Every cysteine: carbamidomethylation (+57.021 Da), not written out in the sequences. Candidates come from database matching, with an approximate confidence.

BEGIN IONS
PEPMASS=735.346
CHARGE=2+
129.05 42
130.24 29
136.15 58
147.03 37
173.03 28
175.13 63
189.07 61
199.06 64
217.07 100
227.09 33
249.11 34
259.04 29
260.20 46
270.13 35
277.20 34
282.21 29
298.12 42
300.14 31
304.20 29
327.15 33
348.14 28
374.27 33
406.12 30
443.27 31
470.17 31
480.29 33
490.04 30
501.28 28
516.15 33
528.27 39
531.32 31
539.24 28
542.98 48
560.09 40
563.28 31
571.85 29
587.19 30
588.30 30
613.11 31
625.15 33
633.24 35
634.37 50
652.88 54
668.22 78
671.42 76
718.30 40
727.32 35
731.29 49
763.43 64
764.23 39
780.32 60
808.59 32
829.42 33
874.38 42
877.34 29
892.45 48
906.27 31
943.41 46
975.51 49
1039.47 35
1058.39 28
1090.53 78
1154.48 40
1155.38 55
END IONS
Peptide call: DTVDM[Oxidation]EEFNLLK
Certainty: 99%
Calculated monoisotopic mass: 1468.6756 Da
Intensity explained: 24%
Bonds covered: 8 of 11
Order taken from the database: D1-T2, F8-L10
Fragment annotation: 147.03 -> y1; 260.20 -> y2; 634.37 -> y5; 763.43 -> y6; 892.45 -> y7; 1039.47 -> y8; 1154.48 -> y9; 217.07 -> b2; 129.05 -> y1-18; 199.06 -> b2-18; 298.12 -> b3-18; 189.07 -> a2

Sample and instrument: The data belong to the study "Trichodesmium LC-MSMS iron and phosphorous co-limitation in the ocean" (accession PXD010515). The material is from Trichodesmium erythraeum IMS101. Cleaved with trypsin. Spectra from Orbitrap Fusion. Fragment masses are of low resolution, good to about 0.5 m/z.